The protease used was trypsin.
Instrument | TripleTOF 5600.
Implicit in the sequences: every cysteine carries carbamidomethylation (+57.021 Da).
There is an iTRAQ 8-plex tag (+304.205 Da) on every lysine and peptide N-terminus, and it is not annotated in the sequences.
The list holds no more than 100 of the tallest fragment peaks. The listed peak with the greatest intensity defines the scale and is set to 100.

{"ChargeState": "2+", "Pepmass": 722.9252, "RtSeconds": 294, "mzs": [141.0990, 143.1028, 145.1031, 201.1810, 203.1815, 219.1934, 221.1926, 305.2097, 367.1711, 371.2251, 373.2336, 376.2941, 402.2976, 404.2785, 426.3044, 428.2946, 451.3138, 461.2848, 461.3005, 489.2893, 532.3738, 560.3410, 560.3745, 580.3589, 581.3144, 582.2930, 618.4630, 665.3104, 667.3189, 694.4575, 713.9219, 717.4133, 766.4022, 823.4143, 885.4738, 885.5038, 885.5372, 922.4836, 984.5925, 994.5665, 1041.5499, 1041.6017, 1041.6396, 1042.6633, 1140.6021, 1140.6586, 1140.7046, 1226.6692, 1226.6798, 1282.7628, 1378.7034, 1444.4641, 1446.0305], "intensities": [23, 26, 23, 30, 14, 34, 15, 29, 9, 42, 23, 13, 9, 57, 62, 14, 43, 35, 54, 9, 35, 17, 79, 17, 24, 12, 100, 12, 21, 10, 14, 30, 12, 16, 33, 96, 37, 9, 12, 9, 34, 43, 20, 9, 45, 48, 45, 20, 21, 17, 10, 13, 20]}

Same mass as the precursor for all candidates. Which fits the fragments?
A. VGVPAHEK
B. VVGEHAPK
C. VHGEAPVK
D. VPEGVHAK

A

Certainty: 99%
Peak identities: 305.2097 is tag ion, 404.2785 is b(1), 451.3138 is y(1), 461.3005 is b(2), 532.3738 is a(3), 560.3745 is b(3), 580.3589 is y(2), 713.9219 is precursor-H2O^2, 717.4133 is y(3), 885.5038 is y(5), 984.5925 is y(6), 994.5665 is b(7), 1041.6017 is y(7)